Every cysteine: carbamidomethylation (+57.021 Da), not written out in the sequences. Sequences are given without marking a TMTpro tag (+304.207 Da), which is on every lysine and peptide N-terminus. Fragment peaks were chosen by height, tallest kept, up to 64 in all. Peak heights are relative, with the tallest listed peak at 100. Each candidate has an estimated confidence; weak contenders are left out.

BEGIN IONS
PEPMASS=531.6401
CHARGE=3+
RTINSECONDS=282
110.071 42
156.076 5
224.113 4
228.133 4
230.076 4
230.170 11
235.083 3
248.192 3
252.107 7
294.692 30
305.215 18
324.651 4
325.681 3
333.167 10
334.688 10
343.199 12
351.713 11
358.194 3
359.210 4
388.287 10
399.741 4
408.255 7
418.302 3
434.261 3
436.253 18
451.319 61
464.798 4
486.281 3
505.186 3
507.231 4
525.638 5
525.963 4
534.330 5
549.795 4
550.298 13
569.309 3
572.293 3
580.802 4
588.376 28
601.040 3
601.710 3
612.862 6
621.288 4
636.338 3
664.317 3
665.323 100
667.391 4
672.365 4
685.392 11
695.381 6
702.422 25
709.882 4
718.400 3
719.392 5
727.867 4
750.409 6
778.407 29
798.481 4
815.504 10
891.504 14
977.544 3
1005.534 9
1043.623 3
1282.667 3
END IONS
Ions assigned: y1 (451.32), y2 (588.38), y2++ (294.69), y3 (702.42), y3++ (351.71), y4 (815.50), y4++ (408.26), y5++ (464.80), y6 (1043.62), b1 (436.25), b2 (550.30), b3 (665.32), b4 (778.41), b6 (1005.53), y3-NH3 (685.39), y3-NH3++ (343.20), y4-NH3 (798.48), y4-NH3++ (399.74), a4 (750.41), a6 (977.54), parent-H2O+++ (525.64), parent-NH3+++ (525.96), NH-CO internal (224.11), LN internal (228.13), ND internal (230.08), NH internal (252.11), imm. H (110.07), intact tag (305.22)
Suggested sequence: MNDILNHK, 99%
Modified residues: only the fixed ones; Molecular formula: C57[13C]14H119N15[15N]4O19S; Monoisotopic mass: 1591.9001 Da; Backbone bonds with an ion: 7 of 7; From protein: Bleomycin hydrolase (BLMH, Q13867); Protein positions: 177-184

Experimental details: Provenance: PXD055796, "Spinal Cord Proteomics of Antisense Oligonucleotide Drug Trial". The biological material was derived from Homo sapiens. Recorded for this sample: run type: fraction series; material: spinal cord tissue; extract: high-pH reversed-phase peptide fraction; fraction: 06. Peptides were generated by digestion with trypsin. Which instrument and fragmentation? Orbitrap Astral and HCD.